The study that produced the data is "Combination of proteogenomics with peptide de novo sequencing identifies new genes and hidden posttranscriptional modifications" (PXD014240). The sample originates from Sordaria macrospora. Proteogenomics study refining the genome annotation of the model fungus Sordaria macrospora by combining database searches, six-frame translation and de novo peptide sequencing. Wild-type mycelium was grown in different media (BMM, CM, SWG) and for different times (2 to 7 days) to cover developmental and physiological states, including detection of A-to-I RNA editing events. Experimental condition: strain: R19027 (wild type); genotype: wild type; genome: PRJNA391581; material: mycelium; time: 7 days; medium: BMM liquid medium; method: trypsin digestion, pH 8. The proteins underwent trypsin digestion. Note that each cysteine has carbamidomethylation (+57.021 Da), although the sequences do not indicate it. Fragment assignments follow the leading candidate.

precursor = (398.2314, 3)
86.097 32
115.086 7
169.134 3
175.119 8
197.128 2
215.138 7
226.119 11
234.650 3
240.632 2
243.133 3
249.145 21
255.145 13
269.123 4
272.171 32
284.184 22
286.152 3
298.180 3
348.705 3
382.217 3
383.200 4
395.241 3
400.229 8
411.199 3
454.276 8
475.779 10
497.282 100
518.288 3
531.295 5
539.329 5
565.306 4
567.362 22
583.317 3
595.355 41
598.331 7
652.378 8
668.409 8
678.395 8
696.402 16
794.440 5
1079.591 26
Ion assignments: 175.119 y1 +R; 272.171 y2 +P; 400.229 y3 +Q; 497.282 y4 +P; 249.145 y4^2; 598.331 y5 +T; 475.779 y8^2 +RPV; 1079.591 y9 +E; 243.133 b2 +LE; 595.355 b5 +RPV; 298.180 b5^2; 696.402 b6 +T; 348.705 b6^2; 255.145 y2-NH3; 382.217 y3-H2O; 383.200 y3-NH3; 240.632 y4-NH3^2; 531.295 y9-H2O^2; 678.395 b6-H2O; 215.138 a2; 567.362 a5; 668.409 a6; 169.134 PV-CO internal; 197.128 PV internal; 226.119 PQ internal; 286.152 ER internal; 454.276 RPVT internal; 86.097 imm L/I
Possible identities:
  LERPVTPQPR, probability 0.99
Modified residues: none
Theoretical neutral mass: 1191.6724 Da
Bonds covered: 7 of 9
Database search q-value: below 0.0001
Source protein: BTB domain-containing protein (SMACR_07310, A0A8S8ZHR1)
Residues: 558-567
Observed mass: 1191.672 Da
Order not fixed by the main ion series: R3-V5